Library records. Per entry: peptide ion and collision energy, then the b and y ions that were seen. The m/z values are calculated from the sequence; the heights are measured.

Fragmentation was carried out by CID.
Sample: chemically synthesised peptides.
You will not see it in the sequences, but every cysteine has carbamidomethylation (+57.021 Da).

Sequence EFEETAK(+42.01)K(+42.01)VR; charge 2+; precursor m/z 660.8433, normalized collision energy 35
1146.57: 69 = b9 | 1047.50: 21 = b8 | 1044.57: 17 = y8 | 915.53: 34 = y7 | 877.39: 23 = b7 | 786.48: 65 = y6
707.29: 14 = b6 | 685.44: 65 = y5 | 636.25: 10 = b5 | 614.40: 76 = y4 | 596.32: 3 = y9^2 | 535.20: 7 = b4
522.79: 15 = y8^2 | 458.27: 6 = y7^2 | 444.29: 100 = y3 | 406.16: 6 = b3 | 393.75: 2 = y6^2 | 343.22: 2 = y5^2
277.12: 5 = b2 | 274.19: 34 = y2

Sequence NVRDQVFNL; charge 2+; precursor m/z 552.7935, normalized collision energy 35
990.54: 1 = y8 | 973.48: 8 = b8 | 891.47: 30 = y7 | 859.44: 63 = b7 | 735.37: 10 = y6 | 712.37: 56 = b6
620.34: 3 = y5 | 613.31: 13 = b5 | 495.77: 22 = y8^2 | 492.28: 11 = y4 | 487.25: 100 = b8^2 | 485.25: 17 = b4
446.24: 3 = y7^2 | 430.22: 10 = b7^2 | 393.21: 29 = y3 | 370.22: 8 = b3 | 356.69: 1 = b6^2 | 307.16: 2 = b5^2
246.14: 18 = y2 | 214.12: 2 = b2

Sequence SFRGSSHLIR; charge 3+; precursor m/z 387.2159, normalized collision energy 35
759.35: 7 = b7 | 625.38: 2 = y5 | 622.29: 18 = b6 | 538.35: 6 = y4 | 536.80: 4 = y9^2 | 535.26: 5 = b5
493.26: 3 = b9^2 | 463.27: 5 = y8^2 | 448.23: 1 = b4 | 436.72: 23 = b8^2 | 401.29: 100 = y3 | 380.18: 55 = b7^2
313.19: 5 = y5^2 | 288.20: 47 = y2 | 269.68: 30 = y4^2 | 235.11: 1 = b2 | 201.15: 1 = y3^2 | 175.12: 13 = y1

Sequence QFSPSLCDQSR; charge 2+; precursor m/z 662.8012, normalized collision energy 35
1063.45: 2 = b9 | 1049.47: 33 = y9 | 962.44: 49 = y8 | 935.39: 4 = b8 | 865.38: 7 = y7 | 820.37: 2 = b7
778.35: 12 = y6 | 598.77: 3 = y10^2 | 525.24: 36 = y9^2 | 505.24: 18 = y4 | 481.72: 100 = y8^2 | 390.21: 15 = y3
363.17: 10 = b3 | 276.13: 11 = b2 | 262.15: 4 = y2

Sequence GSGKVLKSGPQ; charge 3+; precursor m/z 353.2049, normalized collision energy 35
629.36: 2 = y6 | 542.33: 12 = b6 | 516.28: 17 = y5 | 500.79: 6 = y10^2 | 457.28: 100 = y9^2 | 456.27: 14 = b10^2
429.25: 8 = b5 | 428.77: 2 = y8^2 | 407.74: 8 = b9^2 | 388.18: 8 = y4 | 379.23: 3 = b8^2 | 335.72: 26 = b7^2
330.18: 2 = b4 | 315.18: 5 = y6^2 | 301.15: 2 = y3 | 271.67: 11 = b6^2 | 258.64: 3 = y5^2 | 244.13: 6 = y2
147.08: 9 = y1 | 145.06: 20 = b2

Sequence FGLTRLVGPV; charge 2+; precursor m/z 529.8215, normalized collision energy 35
941.56: 1 = b9 | 911.57: 4 = y9 | 854.55: 6 = y8 | 844.50: 20 = b8 | 787.48: 100 = b7 | 741.46: 23 = y7
688.41: 16 = b6 | 640.41: 11 = y6 | 575.33: 5 = b5 | 484.31: 5 = y5 | 471.28: 10 = b9^2 | 456.29: 2 = y9^2
427.78: 10 = y8^2 | 419.23: 3 = b4 | 371.23: 7 = y4 | 318.18: 4 = b3 | 272.16: 50 = y3 | 215.14: 19 = y2
205.10: 5 = b2

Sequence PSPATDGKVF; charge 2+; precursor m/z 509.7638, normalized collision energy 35
921.47: 5 = y9 | 853.44: 8 = b9 | 834.44: 80 = y8 | 754.37: 15 = b8 | 737.38: 5 = y7 | 666.35: 14 = y6
626.28: 1 = b7 | 569.26: 11 = b6 | 565.30: 7 = y5 | 461.24: 13 = y9^2 | 454.23: 4 = b5 | 450.27: 14 = y4
427.22: 41 = b9^2 | 417.72: 100 = y8^2 | 377.69: 2 = b8^2 | 369.20: 1 = y7^2 | 353.18: 6 = b4 | 265.15: 7 = y2
185.09: 24 = b2 | 166.09: 6 = y1

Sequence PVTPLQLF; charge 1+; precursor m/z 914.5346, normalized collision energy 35
817.48: 2 = y7 | 749.46: 81 = b7 | 718.41: 34 = y6 | 636.37: 26 = b6 | 617.37: 100 = y5 | 508.31: 8 = b5
407.23: 7 = y3 | 395.23: 3 = b4 | 298.18: 4 = b3

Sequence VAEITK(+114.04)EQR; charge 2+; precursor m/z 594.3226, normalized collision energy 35
1088.57: 1 = y8 | 1017.53: 11 = y7 | 1013.53: 10 = b8 | 888.49: 39 = y6 | 885.47: 14 = b7 | 775.41: 100 = y5
756.43: 17 = b6 | 674.36: 44 = y4 | 544.79: 36 = y8^2 | 514.29: 8 = b5 | 509.27: 36 = y7^2 | 507.27: 1 = b8^2
444.75: 16 = y6^2 | 443.24: 5 = b7^2 | 432.22: 31 = y3 | 413.24: 11 = b4 | 388.21: 7 = y5^2 | 303.18: 21 = y2
300.16: 34 = b3 | 175.12: 6 = y1 | 171.11: 4 = b2